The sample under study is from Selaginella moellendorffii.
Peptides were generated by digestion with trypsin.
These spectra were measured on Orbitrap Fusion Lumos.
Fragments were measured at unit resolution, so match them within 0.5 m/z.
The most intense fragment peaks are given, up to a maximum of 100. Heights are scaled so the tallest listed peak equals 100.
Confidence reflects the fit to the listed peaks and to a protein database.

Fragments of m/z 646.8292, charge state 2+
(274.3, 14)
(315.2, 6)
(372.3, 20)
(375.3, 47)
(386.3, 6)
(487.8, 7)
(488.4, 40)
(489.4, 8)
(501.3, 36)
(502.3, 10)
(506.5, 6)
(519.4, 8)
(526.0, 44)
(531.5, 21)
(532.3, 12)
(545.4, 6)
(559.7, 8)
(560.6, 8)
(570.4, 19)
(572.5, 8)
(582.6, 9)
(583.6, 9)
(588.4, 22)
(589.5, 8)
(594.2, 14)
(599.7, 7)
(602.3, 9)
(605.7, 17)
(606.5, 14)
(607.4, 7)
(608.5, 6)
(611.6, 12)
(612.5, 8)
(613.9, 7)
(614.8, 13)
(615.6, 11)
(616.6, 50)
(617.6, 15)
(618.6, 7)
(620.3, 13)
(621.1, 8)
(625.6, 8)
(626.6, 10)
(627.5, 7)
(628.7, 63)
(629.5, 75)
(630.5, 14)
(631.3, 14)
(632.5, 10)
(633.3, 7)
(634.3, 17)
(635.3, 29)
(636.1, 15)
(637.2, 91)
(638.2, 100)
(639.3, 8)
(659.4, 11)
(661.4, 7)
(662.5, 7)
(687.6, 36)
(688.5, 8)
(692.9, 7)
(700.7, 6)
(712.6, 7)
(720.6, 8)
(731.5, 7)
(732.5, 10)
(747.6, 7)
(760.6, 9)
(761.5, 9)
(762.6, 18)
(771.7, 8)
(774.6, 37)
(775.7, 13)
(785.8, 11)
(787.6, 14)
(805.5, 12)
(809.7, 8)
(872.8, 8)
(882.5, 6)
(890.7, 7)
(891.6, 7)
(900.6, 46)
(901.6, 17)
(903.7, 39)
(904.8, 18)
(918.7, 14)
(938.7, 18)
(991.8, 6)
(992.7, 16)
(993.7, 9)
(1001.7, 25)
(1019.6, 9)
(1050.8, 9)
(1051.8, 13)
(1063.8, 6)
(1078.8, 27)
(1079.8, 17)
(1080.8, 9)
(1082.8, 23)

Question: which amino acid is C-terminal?
R = arginine.

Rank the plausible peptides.
ELM[+15.9949]ESAQLTVR [confident]

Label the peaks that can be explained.
y2 274.3
y3 375.3
y4 488.4
y5 616.6
y6 687.6
y7 774.6
y8 903.7
y9 1050.8
y9 2+ 526.0
y10 2+ 582.6
b4 519.4
b7 805.5
b8 918.7
b9 1019.6
b3-H2O 372.3
b4-H2O 501.3
b5-H2O 588.4
b6-H2O 659.4
b8-H2O 900.6
prec-H2O 2+ 638.2
y4 iso1 489.4
b4-H2O iso1 502.3
b5-H2O iso1 589.5
y5 iso1 617.6
y6 iso1 688.5
y7 iso1 775.7
b8-H2O iso1 901.6
y8 iso1 904.8

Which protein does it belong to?
Peptidase M20 dimerisation domain-containing protein (SELMODRAFT_80479, D8QXD1), residues 41 to 51 (not unique: other genes encoding it, 1).

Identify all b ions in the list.
b4, b7, b8 and b9.

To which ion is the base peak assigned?
m/z 638.2 is assigned as prec-H2O 2+, that is, the whole peptide after loss of water.

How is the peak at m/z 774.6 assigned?
m/z 774.6 is identified as y7, representing the last 7 residues (SAQLTVR), charge 1+.